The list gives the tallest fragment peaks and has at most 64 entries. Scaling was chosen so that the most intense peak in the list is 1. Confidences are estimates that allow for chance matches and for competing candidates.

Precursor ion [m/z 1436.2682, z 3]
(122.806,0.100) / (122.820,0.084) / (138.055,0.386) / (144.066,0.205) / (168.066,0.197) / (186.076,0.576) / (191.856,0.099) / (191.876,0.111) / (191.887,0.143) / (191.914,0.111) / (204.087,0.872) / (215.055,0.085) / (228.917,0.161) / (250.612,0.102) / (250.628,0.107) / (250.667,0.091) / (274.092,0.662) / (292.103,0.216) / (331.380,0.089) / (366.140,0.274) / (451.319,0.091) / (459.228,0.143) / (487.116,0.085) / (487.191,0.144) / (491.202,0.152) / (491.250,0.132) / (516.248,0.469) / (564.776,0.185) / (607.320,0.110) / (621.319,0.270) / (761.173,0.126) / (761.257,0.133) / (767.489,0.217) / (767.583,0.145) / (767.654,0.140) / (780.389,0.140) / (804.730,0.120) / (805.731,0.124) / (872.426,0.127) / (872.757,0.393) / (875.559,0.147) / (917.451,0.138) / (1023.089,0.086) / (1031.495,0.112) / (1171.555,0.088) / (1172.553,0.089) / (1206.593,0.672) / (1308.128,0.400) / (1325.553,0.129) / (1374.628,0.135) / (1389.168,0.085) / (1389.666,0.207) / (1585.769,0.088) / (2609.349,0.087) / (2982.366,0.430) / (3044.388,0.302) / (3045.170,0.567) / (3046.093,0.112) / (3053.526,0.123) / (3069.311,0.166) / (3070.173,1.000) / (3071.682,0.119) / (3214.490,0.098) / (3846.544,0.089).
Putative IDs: unidentified

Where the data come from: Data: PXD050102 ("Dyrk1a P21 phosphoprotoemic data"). Origin (species): Mus musculus. Sample details: material: whole brain; time: postnatal day 21; extract: phosphopeptide immunoaffinity enrichment. Protein digestion was performed with trypsin. Instrument used: Orbitrap Fusion. Fragmentation used: HCD.